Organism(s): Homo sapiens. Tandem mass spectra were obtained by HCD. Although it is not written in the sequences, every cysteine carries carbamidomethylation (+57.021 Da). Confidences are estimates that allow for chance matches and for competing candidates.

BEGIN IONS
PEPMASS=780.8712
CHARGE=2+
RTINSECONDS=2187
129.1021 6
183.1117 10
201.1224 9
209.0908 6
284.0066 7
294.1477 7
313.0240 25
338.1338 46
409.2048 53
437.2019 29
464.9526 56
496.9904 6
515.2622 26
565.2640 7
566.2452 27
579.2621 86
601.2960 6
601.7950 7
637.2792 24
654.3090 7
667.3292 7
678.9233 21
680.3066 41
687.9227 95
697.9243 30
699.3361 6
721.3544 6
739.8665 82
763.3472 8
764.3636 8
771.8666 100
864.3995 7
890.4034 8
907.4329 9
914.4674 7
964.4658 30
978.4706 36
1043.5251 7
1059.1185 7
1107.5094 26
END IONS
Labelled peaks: 129.1021 y1-H2O, 183.1117 int VT-H2O, 201.1224 int VT, 209.0908 b2-NH3, 294.1477 y2, 338.1338 b3-NH3, 437.2019 b4-NH3, 515.2622 y5-CH4SO, 565.2640 b5-H2O, 566.2452 b5-NH3, 579.2621 y5, 637.2792 b6-NH3, 654.3090 b6, 680.3066 y6, 764.3636 b7-H2O, 771.8666 precursor-H2O^2+, 864.3995 b8-NH3, 890.4034 y8-NH3, 907.4329 y8, 914.4674 y9-CH4SO, 964.4658 b9-H2O, 978.4706 y9, 1107.5094 y10
Top hit: QPEVEAQVTPGMM[Oxidation]K [75%] / QPEVEAQVTPGM[Oxidation]MK [10%]
Source protein: Thioredoxin domain-containing protein 3 (NME8, Q8N427)
Precursor neutral mass: 1559.728 Da